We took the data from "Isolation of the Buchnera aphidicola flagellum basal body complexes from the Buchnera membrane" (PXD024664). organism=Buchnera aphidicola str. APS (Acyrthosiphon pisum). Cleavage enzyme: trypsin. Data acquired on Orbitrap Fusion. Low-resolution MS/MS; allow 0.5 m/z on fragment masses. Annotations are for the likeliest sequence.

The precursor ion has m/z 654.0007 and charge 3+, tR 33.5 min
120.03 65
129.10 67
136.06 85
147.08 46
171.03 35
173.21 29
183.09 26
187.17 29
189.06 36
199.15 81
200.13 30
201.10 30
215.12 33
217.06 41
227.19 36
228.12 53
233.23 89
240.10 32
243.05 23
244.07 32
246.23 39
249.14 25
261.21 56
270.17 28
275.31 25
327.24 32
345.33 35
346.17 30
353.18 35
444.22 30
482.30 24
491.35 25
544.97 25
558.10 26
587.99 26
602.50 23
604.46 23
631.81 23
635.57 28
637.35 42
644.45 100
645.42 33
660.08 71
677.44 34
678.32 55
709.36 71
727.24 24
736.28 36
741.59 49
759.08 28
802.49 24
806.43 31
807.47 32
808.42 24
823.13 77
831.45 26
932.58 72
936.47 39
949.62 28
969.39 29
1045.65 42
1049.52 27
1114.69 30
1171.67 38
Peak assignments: 147.08 [y1], 275.31 [y3], 491.35 [y5], 604.46 [y6], 741.59 [y7], 1114.69 [y10], 558.10 [y10(2+)], 1171.67 [y11], 660.08 [y12(2+)], 709.36 [y13(2+)], 759.08 [y14(2+)], 823.13 [y16(2+)], 217.06 [b2], 187.17 [b4(2+)], 444.22 [b5], 129.10 [y1-H2O], 544.97 [b11-H2O(2+)], 189.06 [a2], 136.06 [imm(Y)]
Peptide call: DTVGAVVM[Oxidation]GPYIHISEGAK
Certainty: 99%
Molecular formula: C86H138N22O28S; Monoisotopic mass: 1958.9772 Da; Matched intensity: 33%; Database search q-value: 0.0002; Order not fixed by the main ion series: D1-T2, P10-I12, S15-E16, G17-A18